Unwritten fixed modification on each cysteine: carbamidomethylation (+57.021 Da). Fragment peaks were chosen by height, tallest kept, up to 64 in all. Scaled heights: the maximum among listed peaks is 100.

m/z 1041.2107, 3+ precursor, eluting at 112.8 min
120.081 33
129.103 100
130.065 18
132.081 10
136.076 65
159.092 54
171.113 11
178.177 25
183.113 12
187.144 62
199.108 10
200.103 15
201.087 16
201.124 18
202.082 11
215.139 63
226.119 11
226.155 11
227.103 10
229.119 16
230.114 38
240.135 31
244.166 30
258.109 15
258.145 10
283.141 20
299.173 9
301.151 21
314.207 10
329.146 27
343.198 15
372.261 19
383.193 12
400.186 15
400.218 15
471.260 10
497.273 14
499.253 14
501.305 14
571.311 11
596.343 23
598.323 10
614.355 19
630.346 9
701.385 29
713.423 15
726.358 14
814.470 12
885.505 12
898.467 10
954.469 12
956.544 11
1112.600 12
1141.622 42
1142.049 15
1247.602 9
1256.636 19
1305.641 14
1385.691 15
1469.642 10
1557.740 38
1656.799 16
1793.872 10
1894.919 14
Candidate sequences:
1) AVTQIVEVGTMVTHVGDENGQAAIAEEKPK (prob. 90%)
Precursor error: +10.9 ppm | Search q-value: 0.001 | Measured neutral mass: 3120.610 Da | Cleavage: one end was not made by the enzyme | Stretches of unproven order: A1-V2, T3-Q4, I5-N19, G20-Q21, P29-K30
Peak assignments:
120.081 33 n/a
129.103 100 y1-H2O
130.065 18 n/a
132.081 10 n/a
136.076 65 n/a
159.092 54 n/a
171.113 11 b2
178.177 25 n/a
183.113 12 n/a
187.144 62 n/a
199.108 10 n/a
200.103 15 n/a
201.087 16 n/a
201.124 18 n/a
202.082 11 n/a
215.139 63 n/a
226.119 11 n/a
226.155 11 y2-H2O
227.103 10 n/a
229.119 16 n/a
230.114 38 n/a
240.135 31 n/a
244.166 30 y2
258.109 15 n/a
258.145 10 n/a
283.141 20 n/a
299.173 9 n/a
301.151 21 n/a
314.207 10 n/a
329.146 27 n/a
343.198 15 n/a
372.261 19 y3
383.193 12 b4-NH3
400.186 15 n/a
400.218 15 b4
471.260 10 n/a
497.273 14 n/a
499.253 14 n/a
501.305 14 y4
571.311 11 y11++
596.343 23 n/a
598.323 10 n/a
614.355 19 n/a
630.346 9 y5
701.385 29 y6
713.423 15 n/a
726.358 14 n/a
814.470 12 y7
885.505 12 y8
898.467 10 n/a
954.469 12 n/a
956.544 11 y9
1112.600 12 n/a
1141.622 42 y11
1142.049 15 n/a
1247.602 9 n/a
1256.636 19 n/a
1305.641 14 n/a
1385.691 15 n/a
1469.642 10 n/a
1557.740 38 n/a
1656.799 16 n/a
1793.872 10 n/a
1894.919 14 n/a

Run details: Protein digestion was performed with trypsin. MS instrument: Orbitrap Fusion Lumos | fragmentation: HCD.